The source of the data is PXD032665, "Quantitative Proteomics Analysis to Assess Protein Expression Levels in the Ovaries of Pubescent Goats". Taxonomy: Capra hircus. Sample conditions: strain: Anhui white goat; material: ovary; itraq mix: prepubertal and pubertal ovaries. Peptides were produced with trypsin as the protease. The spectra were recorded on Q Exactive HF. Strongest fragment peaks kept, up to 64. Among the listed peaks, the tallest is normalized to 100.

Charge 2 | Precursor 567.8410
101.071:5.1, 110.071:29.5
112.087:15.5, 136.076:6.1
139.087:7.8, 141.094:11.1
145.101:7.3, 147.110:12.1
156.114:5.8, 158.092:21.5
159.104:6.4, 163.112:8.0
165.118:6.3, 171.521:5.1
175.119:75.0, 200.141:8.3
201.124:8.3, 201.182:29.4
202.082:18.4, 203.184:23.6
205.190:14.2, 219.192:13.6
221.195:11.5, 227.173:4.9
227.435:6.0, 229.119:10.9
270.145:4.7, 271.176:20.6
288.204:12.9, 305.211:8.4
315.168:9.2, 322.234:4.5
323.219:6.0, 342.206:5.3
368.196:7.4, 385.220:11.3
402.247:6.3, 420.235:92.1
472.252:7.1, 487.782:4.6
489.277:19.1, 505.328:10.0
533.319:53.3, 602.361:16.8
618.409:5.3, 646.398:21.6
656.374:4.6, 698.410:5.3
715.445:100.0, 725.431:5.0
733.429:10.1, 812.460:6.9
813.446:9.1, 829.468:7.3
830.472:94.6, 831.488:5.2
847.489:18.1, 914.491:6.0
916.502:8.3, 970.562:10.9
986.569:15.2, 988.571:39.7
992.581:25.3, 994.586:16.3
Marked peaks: {"175.119": "y1", "288.204": "y2", "402.247": "y3", "489.277": "y4", "602.361": "y5", "715.445": "y6", "420.235": "b1", "533.319": "b2", "646.398": "b3", "733.429": "b4", "847.489": "b5", "158.092": "y1-NH3", "271.176": "y2-NH3", "385.220": "y3-NH3", "472.252": "y4-NH3", "698.410": "y6-NH3", "829.468": "b5-H2O", "830.472": "b5-NH3", "505.328": "a2", "618.409": "a3", "201.124": "internal LS", "202.082": "internal SN", "227.173": "internal LL", "315.168": "internal LSN", "112.087": "R-NH3 immonium", "305.211": "whole tag"}
First choice: (itraq8)-DLLSNLR
Certainty: 45%
Alternatives: (itraq8)-DLISNLR (45%); (itraq8)-DLLSNIR (10%)
Precursor neutral mass: 1133.667 Da